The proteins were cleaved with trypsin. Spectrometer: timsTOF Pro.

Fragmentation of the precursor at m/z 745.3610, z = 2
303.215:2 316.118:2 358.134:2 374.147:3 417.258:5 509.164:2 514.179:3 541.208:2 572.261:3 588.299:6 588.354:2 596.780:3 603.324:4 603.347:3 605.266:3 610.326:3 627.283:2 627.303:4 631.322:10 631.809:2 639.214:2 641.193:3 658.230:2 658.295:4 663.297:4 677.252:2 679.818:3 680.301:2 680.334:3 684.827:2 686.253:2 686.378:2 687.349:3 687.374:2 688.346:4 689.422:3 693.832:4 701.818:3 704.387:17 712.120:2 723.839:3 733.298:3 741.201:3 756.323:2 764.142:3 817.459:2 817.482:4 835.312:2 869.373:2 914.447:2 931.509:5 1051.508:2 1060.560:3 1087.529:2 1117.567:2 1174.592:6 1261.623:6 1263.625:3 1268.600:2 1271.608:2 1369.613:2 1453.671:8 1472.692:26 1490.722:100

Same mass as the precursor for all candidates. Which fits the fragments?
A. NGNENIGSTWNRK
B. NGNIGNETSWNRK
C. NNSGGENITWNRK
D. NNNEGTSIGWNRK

C. Series b and y, matched ions: 5 for A, 4 for B, 12 for C and 6 for D.

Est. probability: 99%
Fragment annotation:
y2	303.215
internal GGEN	358.134
y3	417.258
b6-H2O	541.208
y4	603.347
y11^2	631.322
b12-H2O^2	663.297
y12-NH3^2	679.818
y5-H2O	686.378
y5-NH3	687.349
y12^2	688.346
y5	704.387
y6	817.459
b9-H2O	869.373
y7	931.509
y8	1060.560
y9	1117.567
y10	1174.592
y11	1261.623